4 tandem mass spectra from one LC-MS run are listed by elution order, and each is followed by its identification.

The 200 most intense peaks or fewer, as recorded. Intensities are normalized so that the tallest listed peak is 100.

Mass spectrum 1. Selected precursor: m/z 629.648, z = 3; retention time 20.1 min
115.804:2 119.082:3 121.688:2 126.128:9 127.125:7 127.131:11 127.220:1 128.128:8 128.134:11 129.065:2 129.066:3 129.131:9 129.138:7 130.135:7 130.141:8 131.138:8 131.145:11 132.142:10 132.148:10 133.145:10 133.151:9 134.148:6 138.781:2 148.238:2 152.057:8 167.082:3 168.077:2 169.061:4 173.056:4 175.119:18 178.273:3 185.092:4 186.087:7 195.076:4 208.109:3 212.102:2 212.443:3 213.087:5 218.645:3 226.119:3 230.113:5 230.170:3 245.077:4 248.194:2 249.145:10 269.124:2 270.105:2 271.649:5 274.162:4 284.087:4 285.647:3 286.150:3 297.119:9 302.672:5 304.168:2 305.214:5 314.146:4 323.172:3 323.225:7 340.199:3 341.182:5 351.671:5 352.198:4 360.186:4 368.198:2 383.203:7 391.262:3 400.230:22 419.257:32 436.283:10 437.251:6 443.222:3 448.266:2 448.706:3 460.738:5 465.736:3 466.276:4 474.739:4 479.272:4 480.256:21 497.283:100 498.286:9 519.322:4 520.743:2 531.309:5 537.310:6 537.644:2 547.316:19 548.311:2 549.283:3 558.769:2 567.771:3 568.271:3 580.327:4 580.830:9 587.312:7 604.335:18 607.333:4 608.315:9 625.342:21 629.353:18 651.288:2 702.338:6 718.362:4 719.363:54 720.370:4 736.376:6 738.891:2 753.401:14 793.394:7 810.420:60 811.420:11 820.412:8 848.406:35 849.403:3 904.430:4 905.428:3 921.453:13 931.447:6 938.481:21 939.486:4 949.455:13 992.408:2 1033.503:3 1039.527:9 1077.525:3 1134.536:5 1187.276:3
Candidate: (tmtpro)-NQGDETQGQQPPQR
Confidence in the match: firm, 99%
Lower-ranked matches: none
Chemical formula: C70[13C]7H124N24[15N]2O29 | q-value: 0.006 | Measured neutral mass: 1885.922 Da | Specificity: one end was not made by the enzyme
Labelled peaks: y4 497.283; y7 810.420; b4 719.363; b5 848.406; b1 419.257; y3 400.230; y4-NH3 480.256; y8 938.481; y5 625.342; b2 547.316; y1 175.119; b3 604.335; y6 753.401; y8-NH3 921.453; b6 949.455; reporter 131.145; reporter 128.134; reporter 127.131; y7 13C 811.420; y4++ 249.145; reporter 133.145; reporter 132.142; reporter 132.148; reporter 126.128; reporter 133.151; y5-NH3 608.315; y4 13C 498.286; y9 1039.527; reporter 129.131; reporter 130.141; a5 820.412; reporter 131.138; reporter 128.128; y7-NH3 793.394; y3-NH3 383.203; reporter 130.135; reporter 129.138; reporter 127.125; b3-NH3 587.312; QG internal 186.087; b4-NH3 702.338; reporter 134.148; b6-H2O 931.447; y6-NH3 736.376; TQ internal 230.113; b8 1134.536; tag ion 305.214; DE internal 245.077; a2 519.322; b4 13C 720.370; GD internal 173.056; QGQ internal 314.146; y8 13C 939.486; y4-H2O 479.272; QP internal 226.119; y2-NH3 286.150; QPP internal 323.172; b5 13C 849.403; a1 391.262; TQ-H2O internal 212.102

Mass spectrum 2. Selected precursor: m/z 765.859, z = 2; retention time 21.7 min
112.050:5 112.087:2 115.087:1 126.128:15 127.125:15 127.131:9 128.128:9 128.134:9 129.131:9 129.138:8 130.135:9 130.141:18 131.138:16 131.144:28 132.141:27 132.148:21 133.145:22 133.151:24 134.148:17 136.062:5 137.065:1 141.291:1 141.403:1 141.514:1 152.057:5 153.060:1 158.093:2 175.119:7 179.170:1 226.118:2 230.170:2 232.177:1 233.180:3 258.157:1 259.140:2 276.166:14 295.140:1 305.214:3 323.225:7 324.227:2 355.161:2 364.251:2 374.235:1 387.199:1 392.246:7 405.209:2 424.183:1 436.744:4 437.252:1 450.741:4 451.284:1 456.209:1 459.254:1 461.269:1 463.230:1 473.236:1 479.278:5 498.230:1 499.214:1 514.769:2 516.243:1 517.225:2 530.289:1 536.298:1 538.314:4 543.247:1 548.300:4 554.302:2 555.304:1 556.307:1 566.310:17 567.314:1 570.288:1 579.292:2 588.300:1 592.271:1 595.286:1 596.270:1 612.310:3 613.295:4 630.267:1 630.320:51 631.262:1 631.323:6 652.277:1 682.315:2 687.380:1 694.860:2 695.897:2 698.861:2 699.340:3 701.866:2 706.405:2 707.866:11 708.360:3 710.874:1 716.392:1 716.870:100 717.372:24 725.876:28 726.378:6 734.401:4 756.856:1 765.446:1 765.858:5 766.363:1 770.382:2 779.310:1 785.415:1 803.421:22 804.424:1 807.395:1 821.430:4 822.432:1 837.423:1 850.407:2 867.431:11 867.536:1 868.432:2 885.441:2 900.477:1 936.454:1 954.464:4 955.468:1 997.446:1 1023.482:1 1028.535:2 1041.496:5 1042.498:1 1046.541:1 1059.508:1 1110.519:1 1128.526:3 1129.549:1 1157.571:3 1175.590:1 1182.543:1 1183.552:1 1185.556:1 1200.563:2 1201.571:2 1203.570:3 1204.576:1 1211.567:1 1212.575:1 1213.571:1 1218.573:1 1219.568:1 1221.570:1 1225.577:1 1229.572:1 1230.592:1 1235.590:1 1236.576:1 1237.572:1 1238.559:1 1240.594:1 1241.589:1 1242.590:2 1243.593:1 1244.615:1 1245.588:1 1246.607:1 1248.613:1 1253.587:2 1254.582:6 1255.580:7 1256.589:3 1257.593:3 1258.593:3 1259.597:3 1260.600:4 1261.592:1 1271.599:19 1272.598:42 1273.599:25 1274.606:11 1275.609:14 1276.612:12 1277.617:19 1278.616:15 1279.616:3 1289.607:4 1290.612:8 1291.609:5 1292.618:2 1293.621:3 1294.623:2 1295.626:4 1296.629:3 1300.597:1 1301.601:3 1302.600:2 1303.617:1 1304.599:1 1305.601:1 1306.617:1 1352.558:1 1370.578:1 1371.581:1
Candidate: (tmtpro)-SSSPAS(ph)PQETR
Confidence in the match: firm, 99%
Lower-ranked matches: none
Chemical formula: C53[13C]7H101N16[15N]2O26P | Measured neutral mass: 1529.703 Da | Specificity: one end was not made by the enzyme
Labelled peaks: precursor-H3PO4++ 716.870; y5 630.320; reporter 131.144; reporter 132.141; precursor-H3PO4++ 13C 717.372; reporter 133.151; b6-H3PO4 803.421; reporter 133.145; reporter 132.148; reporter 130.141; reporter 134.148; b3 566.310; reporter 131.138; reporter 127.125; reporter 126.128; y2 276.166; y8-H3PO4 867.431; reporter 128.128; reporter 127.131; reporter 128.134; reporter 129.131; reporter 130.135; reporter 129.138; y1 175.119; b1 392.246; y5 13C 631.323; y10-H3PO4 1041.496; precursor++ 765.858; b2 479.278; b5 734.401; a3 538.314; b3-H2O 548.300; y5-NH3 613.295; y9-H3PO4 954.464; b9-H3PO4 1157.571; y6-H3PO4 699.340; tag ion 305.214; y5-H2O 612.310; PQ internal 226.118; y3 405.209; y8-H3PO4 13C 868.432; PQE internal 355.161; a5 706.405; y7-H3PO4 770.382; y1-NH3 158.093; imm(R-NH3) 112.087; y2-NH3 259.140; a1 364.251; b8-H3PO4 1028.535; b6-H3PO4 13C 804.424; precursor-H2O++ 756.856; y10-H3PO4 13C 1042.498; b3 13C 567.314; b2-H2O 461.269; a2 451.284; b7-H3PO4 900.477; y9-H3PO4 13C 955.468; y6-H2O 779.310; y2-H2O 258.157; y4-NH3 516.243; y3-H2O 387.199; precursor++ 13C 766.363; b5-H2O 716.392; PQET internal 456.209

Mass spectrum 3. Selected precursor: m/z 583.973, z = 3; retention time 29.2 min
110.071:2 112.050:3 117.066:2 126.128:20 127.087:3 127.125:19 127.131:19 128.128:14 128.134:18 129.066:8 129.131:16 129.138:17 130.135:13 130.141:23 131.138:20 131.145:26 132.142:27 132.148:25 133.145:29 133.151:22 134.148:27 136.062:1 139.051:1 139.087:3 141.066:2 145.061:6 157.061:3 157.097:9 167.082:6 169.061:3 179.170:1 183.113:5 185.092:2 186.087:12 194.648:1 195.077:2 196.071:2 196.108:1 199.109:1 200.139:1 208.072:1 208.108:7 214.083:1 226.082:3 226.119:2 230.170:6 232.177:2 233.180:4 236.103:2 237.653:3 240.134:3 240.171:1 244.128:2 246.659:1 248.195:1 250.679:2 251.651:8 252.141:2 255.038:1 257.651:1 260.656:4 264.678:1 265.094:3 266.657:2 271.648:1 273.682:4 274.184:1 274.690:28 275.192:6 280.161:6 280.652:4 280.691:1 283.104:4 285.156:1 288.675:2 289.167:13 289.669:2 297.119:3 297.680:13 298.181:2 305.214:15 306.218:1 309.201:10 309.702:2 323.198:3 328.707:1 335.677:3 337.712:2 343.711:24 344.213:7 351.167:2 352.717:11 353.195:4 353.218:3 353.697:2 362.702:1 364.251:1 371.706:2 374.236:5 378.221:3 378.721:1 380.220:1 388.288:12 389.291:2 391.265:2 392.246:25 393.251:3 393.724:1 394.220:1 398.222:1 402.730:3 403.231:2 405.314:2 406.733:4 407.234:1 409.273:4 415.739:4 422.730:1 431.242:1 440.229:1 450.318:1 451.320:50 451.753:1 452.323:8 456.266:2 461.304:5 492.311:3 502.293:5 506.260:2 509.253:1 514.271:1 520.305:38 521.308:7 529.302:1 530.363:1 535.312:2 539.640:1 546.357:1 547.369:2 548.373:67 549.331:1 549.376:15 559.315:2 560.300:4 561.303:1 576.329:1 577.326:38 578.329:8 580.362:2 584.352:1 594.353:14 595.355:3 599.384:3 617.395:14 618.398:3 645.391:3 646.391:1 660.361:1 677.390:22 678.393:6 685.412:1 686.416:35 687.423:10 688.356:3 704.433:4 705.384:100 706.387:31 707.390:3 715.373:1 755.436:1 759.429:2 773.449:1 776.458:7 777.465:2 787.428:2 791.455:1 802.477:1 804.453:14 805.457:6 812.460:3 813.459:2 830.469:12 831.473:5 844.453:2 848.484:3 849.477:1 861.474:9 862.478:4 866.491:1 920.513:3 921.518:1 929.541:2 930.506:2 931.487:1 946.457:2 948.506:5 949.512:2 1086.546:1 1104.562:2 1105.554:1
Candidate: (tmtpro)-SQGQVGSSS(ph)PK(tmtpro)
Confidence in the match: firm, 98%
Lower-ranked matches: none
Chemical formula: C58[13C]14H123N16[15N]4O27P | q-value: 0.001 | Measured neutral mass: 1748.897 Da | Specificity: one end was not made by the enzyme
Labelled peaks: b4 705.384; y2 548.373; y1 451.320; b3 577.326; b2 520.305; b4 13C 706.387; reporter 133.145; y2++ 274.690; reporter 134.148; reporter 132.142; reporter 131.145; reporter 132.148; b1 392.246; reporter 130.141; reporter 133.151; a4 677.390; reporter 131.138; reporter 126.128; reporter 127.131; reporter 127.125; reporter 128.134; reporter 129.138; reporter 129.131; y2 13C 549.376; tag ion 305.214; b5 804.453; y3-H3PO4 617.395; reporter 128.128; reporter 130.135; QG internal 186.087; y4-H3PO4++ 352.717; y3-H3PO4++ 309.201; b6 861.474; VG internal 157.097; y1 13C 452.323; b3 13C 578.329; a5 776.458; b2 13C 521.308; y2++ 13C 275.192; b5 13C 805.457; a4 13C 678.393; GS internal 145.061; b7 948.506; b2-H2O 502.293; y4-H3PO4 704.433; b3-NH3 560.300; b6 13C 862.478; y3-H3PO4 13C 618.398; b4 13C2 707.390; b4-NH3 688.356; b1 13C 393.251; y6-H3PO4 848.484; a2 492.311; a7 920.513; y4-H3PO4++ 13C 353.218; y3-H3PO4++ 13C 309.702; b5-NH3 787.428; VGS-H2O internal 226.119; a5 13C 777.465; GS-CO internal 117.066; b6-NH3 844.453; b7 13C 949.512; VGS internal 244.128; b9-H3PO4 1104.562; b3-H2O 559.315; y6 946.457; b7-NH3 931.487; a7 13C 921.518; a1 364.251; a3 549.331; y3 715.373; SS(ph) internal 255.038; b3-NH3 13C 561.303; GQV internal 285.156; tag ion 13C 306.218; y5-H3PO4 791.455; y2-H2O 530.363

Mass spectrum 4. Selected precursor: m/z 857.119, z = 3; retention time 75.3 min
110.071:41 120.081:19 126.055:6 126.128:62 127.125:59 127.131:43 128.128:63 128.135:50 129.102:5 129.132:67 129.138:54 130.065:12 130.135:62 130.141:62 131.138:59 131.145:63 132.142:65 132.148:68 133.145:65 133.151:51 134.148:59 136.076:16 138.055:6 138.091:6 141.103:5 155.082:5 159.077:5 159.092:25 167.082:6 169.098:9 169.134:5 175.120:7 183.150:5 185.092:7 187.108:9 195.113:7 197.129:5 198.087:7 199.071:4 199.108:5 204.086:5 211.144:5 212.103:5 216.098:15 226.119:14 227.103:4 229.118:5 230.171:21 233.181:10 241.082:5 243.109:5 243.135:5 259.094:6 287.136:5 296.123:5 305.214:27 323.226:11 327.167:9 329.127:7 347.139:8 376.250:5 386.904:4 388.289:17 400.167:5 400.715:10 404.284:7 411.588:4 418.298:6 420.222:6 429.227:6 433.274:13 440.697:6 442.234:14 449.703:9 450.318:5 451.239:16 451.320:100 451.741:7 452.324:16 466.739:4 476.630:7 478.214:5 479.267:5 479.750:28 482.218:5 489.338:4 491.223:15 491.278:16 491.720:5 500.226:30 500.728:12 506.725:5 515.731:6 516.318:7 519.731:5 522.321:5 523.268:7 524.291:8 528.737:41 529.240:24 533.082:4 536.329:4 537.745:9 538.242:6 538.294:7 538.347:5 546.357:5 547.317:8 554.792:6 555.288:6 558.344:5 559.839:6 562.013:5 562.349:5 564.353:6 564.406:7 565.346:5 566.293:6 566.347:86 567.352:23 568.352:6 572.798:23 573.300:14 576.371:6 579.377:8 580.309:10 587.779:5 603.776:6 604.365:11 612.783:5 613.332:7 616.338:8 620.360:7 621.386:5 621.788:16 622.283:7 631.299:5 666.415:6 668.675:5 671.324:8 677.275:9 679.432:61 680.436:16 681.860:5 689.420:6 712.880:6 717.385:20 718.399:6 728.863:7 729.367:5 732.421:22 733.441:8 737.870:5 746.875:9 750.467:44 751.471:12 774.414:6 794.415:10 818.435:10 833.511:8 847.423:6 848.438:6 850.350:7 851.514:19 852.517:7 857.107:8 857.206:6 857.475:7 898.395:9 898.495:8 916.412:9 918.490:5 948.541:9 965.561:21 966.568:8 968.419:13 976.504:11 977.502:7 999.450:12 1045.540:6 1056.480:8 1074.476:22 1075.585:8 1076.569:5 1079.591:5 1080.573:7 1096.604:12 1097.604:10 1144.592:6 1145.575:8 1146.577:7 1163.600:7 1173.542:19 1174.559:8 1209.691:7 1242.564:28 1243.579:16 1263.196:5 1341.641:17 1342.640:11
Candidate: (tmtpro)-QNS(ph)TTTGVSVIMNTALDK(tmtpro) as its M+1 isotope
Confidence in the match: good, 90%
Lower-ranked matches: (tmtpro)-QNST(ph)TTGVSVIMNTALDK(tmtpro) as its M+1 isotope - speculative, 5%
Too few site-determining ions to place the modification firmly.
Chemical formula: C93[13C]14H185N24[15N]4O39PS | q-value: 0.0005 | Measured neutral mass: 2568.335 Da (M+1 peak)
Labelled peaks, taking the likeliest candidate: y1 451.320; y2 566.347; reporter 132.148; reporter 129.132; reporter 133.145; reporter 132.142; reporter 128.128; reporter 131.145; reporter 126.128; reporter 130.141; reporter 130.135; y3 679.432; reporter 131.138; reporter 134.148; reporter 127.125; reporter 129.138; reporter 133.151; reporter 128.135; y4 750.467; reporter 127.131; b9-H2O 1242.564; tag ion 305.214; y2 13C 567.352; b7 1074.476; y6 965.561; b4-H3PO4 717.385; b8 1173.542; y5 851.514; b10-H2O 1341.641; y3 13C 680.436; y1 13C 452.324; NT internal 216.098; b1 433.274; y4 13C 751.471; y7 1096.604; b6-H2O 999.450; b7-H3PO4 976.504; b10-H2O 13C 1342.640; b5-H3PO4 818.435; y7 13C 1097.604; VS internal 187.108; y6-NH3 948.541; b5-H2O 898.395; b5 916.412; VS-H2O internal 169.098; b3-H3PO4 616.338; b2 547.317; MNT internal 347.139; y6 13C 966.568; y4-NH3 733.441; y5-H2O 833.511; MNT-H2O internal 329.127; NT-H2O internal 198.087; b7-H3PO4 13C 977.502; y5 13C 852.517; y8 1209.691; y2 13C2 568.352; TG internal 159.077; NTA internal 287.136; LD internal 229.118

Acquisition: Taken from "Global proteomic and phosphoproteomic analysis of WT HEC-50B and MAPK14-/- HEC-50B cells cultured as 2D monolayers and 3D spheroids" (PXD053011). Sample from Homo sapiens. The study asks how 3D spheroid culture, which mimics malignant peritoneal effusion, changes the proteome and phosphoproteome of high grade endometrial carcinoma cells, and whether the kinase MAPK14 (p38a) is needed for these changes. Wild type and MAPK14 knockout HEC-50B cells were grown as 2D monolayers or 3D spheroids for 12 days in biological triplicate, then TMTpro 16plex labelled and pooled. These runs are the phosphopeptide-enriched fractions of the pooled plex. Sample conditions: strain: HEC-50B; material: cells; time: 12 days culture; extract: phosphopeptides (Fe-NTA enrichment); mixed conditions: wild type and MAPK14 knockout, 2D monolayer and 3D spheroid; fraction: 4. The peptides result from digestion with trypsin. Mass spectrometer Orbitrap Exploris 480, fragmentation HCD.